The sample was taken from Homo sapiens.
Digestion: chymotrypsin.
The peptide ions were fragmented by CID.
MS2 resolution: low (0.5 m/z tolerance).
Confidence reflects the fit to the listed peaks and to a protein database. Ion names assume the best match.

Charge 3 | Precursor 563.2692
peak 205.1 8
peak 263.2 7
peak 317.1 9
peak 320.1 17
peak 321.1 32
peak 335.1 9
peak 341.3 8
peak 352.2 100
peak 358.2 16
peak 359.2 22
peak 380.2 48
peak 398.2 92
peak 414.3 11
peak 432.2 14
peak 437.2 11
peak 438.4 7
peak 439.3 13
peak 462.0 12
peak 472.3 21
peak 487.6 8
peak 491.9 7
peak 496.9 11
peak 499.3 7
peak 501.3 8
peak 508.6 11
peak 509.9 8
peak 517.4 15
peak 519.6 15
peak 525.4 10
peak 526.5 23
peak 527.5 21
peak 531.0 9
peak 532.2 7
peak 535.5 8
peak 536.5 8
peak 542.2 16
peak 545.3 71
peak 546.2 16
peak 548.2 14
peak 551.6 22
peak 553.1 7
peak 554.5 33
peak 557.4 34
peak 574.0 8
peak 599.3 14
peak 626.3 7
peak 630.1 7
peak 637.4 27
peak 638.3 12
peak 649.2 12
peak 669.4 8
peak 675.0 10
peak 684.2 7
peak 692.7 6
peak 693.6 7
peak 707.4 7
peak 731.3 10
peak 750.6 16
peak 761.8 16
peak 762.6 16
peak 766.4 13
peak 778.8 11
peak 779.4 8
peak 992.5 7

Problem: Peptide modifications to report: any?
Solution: Modifications to report: none.

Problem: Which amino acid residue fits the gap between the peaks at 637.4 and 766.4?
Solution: A residue mass of 129.0, that of glutamate (E), matches the observed gap of 129.0.

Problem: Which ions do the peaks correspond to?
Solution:
m/z 437.2: y3+ +DRF
m/z 637.4: y5+ +AE
m/z 766.4: y6+ +E
m/z 992.5: y8+ +PE
m/z 496.9: y8++
m/z 545.3: y9++ +P
m/z 574.0: y10++ +G
m/z 414.3: b4+
m/z 542.2: b5+ +Q
m/z 599.3: b6+ +G
m/z 462.0: b9++ +PPE
m/z 526.5: b10++ +E
m/z 626.3: b12++ +AE
m/z 684.2: b13++ +D
m/z 761.8: b14++ +R
m/z 548.2: y4-H2O+
m/z 525.4: b5-NH3+
m/z 517.4: b10-H2O++
m/z 675.0: b13-H2O++
m/z 557.4: precursor-H2O+++
m/z 638.3: y5+ M+1

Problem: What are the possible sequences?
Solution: KLGDQGPPEEAEDRF
Probability correct: 99%

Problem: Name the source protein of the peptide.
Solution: Podocalyxin (PODXL, O00592), residues 444 to 458.